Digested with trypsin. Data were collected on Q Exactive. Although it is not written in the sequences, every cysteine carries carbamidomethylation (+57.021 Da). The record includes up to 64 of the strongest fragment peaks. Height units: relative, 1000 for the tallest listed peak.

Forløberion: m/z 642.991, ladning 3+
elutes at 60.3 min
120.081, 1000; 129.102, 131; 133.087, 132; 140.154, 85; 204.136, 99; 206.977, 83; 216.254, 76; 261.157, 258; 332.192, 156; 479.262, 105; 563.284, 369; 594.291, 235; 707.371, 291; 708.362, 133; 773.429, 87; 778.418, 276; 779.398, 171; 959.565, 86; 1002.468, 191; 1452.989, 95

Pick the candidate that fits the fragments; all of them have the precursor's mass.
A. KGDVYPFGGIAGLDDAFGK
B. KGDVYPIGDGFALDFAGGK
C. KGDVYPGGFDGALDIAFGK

Choose B, KGDVYPIGDGFALDFAGGK. Matches among the b and y ions: 2 for A, 9 for B and 2 for C.

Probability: 0.99
Peak labels: 120.081: F immonium; 129.102: y1-H2O; 204.136: y2; 261.157: y3; 332.192: y4; 479.262: y5; 563.284: b5; 594.291: y6; 707.371: y7; 773.429: b7; 778.418: y8